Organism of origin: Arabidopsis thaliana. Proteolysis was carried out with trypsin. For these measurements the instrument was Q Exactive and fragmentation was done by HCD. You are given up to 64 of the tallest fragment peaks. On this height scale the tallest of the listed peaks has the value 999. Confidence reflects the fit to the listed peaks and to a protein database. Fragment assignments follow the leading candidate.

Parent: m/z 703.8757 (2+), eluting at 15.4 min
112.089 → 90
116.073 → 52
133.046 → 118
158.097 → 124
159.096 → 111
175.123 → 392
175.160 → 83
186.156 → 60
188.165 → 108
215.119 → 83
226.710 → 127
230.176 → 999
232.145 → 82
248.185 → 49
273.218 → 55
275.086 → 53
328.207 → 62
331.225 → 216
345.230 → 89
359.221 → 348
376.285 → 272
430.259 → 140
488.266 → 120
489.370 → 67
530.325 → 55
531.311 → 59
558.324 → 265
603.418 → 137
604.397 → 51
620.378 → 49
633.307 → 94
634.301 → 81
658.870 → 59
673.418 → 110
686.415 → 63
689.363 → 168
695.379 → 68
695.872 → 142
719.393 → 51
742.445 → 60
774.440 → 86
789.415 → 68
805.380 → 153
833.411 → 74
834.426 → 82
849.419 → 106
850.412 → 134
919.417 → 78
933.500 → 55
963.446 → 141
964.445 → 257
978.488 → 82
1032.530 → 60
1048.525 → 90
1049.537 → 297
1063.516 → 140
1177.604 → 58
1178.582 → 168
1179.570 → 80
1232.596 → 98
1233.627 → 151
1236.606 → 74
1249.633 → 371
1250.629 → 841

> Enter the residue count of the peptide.
It has 10 residues.

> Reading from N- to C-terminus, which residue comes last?
Arginine, R.

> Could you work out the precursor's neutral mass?
1405.737 Da, found by subtracting 1.00728 from the m/z and multiplying the difference by 2.

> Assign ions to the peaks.
175.123 (y1 +R), 232.145 (y2 +G), 345.230 (y3 +L), 849.419 (y7), 1048.525 (y9 +AQ), 359.221 (b1 +(+229.16)-E), 430.259 (b2 +A), 558.324 (b3 +Q), 689.363 (b4 +M), 963.446 (b6 +C(+57.02)N), 1232.596 (b9 +VLG), 158.097 (y1-NH3), 215.119 (y2-NH3), 328.207 (y3-NH3), 331.225 (a1), 530.325 (a3), 112.089 (imm R-NH3), 133.046 (imm C(cam)), 230.176 (cleaved tag)

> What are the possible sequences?
(+229.16)-EAQMC(+57.02)NVLGR
Probability correct: 99%
Could also be: -